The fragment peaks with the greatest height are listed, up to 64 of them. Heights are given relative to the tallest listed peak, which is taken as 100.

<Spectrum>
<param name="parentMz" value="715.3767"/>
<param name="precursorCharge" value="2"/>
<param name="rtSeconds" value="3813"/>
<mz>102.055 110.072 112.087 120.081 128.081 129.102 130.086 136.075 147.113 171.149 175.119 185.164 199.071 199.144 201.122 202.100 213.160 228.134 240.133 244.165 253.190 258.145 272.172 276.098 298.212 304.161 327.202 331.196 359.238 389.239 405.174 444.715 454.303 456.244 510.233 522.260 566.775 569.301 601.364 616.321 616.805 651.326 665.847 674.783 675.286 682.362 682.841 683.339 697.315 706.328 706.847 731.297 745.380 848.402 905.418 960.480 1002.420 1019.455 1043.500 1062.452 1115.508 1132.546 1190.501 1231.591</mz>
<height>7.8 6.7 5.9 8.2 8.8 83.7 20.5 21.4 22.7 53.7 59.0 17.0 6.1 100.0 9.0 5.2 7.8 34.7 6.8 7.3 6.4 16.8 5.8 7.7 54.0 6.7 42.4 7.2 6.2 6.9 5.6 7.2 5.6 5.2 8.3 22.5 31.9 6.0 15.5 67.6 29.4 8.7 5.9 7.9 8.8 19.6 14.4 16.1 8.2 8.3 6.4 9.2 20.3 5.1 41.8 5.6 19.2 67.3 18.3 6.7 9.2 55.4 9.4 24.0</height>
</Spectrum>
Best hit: VVVLNC(cam)EPSKER [very strong]
Chemical formula: C60H104N18O20S | Monoisotopic mass: 1428.7395 Da | Intensity explained: 56% | Source protein: Protein RRP5 homolog (PDCD11, Q14690) | Position in protein: 594-605 | Protein's organism: Homo sapiens
Peak labels: imm(E) 102.055, imm(R-NH3) 112.087, a(2) 171.149, y(1) 175.119, internal-VL-CO 185.164, b(2) 199.144, internal-VL 213.160, internal-LN 228.134, internal-KE-H2O 240.133, internal-KE 258.145, b(3) 298.212, y(2) 304.161, internal-VLN 327.202, y(8)²⁺ 510.233, y(9)²⁺ 566.775, y(11)²⁺ 665.847, y(6) 745.380, y(7) 905.418, y(8)-NH3 1002.420, y(8) 1019.455, y(9)-NH3 1115.508, y(9) 1132.546, y(10) 1231.591

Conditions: Organism: Homo sapiens. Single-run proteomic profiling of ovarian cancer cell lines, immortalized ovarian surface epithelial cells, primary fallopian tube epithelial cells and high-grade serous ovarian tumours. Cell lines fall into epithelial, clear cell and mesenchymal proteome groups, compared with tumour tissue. Experimental condition: material: cell line; strain: OVCA433. The enzyme used for digestion was trypsin. Frag. method: HCD.